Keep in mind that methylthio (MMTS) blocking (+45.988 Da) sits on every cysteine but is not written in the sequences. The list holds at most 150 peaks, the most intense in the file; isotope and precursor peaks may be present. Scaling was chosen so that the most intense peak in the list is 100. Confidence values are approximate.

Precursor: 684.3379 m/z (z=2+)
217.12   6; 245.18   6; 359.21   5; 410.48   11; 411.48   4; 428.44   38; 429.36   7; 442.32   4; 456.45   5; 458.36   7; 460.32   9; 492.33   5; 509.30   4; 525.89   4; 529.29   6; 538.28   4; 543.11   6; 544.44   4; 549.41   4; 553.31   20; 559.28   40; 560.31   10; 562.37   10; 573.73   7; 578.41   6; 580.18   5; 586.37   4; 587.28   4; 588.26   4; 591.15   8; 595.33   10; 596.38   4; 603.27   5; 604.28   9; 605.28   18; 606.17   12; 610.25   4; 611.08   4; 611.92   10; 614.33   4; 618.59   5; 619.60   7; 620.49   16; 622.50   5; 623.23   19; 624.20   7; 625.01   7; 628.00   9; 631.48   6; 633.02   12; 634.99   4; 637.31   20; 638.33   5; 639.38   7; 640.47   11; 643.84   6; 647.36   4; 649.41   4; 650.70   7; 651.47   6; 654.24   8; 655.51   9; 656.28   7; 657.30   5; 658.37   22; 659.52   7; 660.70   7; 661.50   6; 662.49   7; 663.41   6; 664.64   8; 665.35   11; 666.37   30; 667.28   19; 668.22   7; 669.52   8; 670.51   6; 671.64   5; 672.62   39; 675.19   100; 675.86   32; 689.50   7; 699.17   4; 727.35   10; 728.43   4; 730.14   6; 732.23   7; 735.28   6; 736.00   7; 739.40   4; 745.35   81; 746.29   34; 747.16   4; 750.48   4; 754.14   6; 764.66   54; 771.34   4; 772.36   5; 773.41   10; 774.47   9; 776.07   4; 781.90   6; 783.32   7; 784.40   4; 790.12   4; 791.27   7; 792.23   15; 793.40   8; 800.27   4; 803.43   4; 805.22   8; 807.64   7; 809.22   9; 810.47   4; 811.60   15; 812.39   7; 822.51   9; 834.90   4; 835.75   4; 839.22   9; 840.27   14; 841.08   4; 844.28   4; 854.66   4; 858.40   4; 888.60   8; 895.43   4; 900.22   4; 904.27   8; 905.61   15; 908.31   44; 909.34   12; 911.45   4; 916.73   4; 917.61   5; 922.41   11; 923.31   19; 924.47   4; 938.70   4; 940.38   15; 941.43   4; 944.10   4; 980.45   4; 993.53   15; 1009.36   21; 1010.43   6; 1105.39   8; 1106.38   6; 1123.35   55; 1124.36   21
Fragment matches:
y(4) 428.44
y(5) +M 559.28
y(6) +V 658.37
y(7) +S 745.35
y(8) +Y 908.31
y(9) +T 1009.36
y(10) +N 1123.35
y(10)²⁺ 562.37
y(11)²⁺ +M 628.00
b(2) +IM 245.18
b(3) +N 359.21
b(4) +T 460.32
b(5) +Y 623.23
b(7) +SV 809.22
b(8) +M 940.38
y(7)-H2O 727.35
b(5)-H2O 605.28
b(7)-NH3 792.23
b(8)-H2O 922.41
b(8)-NH3 923.31
a(2) 217.12
a(5) 595.33
prec-H2O²⁺ 675.19
y(4) M+1 429.36
y(5) M+1 560.31
b(5) M+1 624.20
y(6) M+1 659.52
y(7)-H2O M+1 728.43
y(7) M+1 746.29
b(7)-NH3 M+1 793.40
y(8) M+1 909.34
b(8)-NH3 M+1 924.47
b(8) M+1 941.43
y(9) M+1 1010.43
Sequence: IMNTYSVMPSPK
Estimated probability: 99%
Next best: none
PTMs: none; Calculated monoisotopic mass: 1366.6625 Da; Precursor mass error: -0.9 ppm; Explained intensity: 43%; Bonds covered: 8 of 11; From protein: Tubulin beta chain (BEMITA_LOCUS11244, A0A9P0F5G6); Taxon: Bemisia tabaci; Measured neutral mass: 1366.661 Da

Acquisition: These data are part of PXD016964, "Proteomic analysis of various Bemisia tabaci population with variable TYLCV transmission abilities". The sample comes from Bemisia tabaci. Recorded for this sample: material: whole adult insects; medium: cotton seedlings. For digestion, trypsin was used. Mass spectrometer used: LTQ Orbitrap Velos. Expect fragment mass errors of up to 0.5 m/z.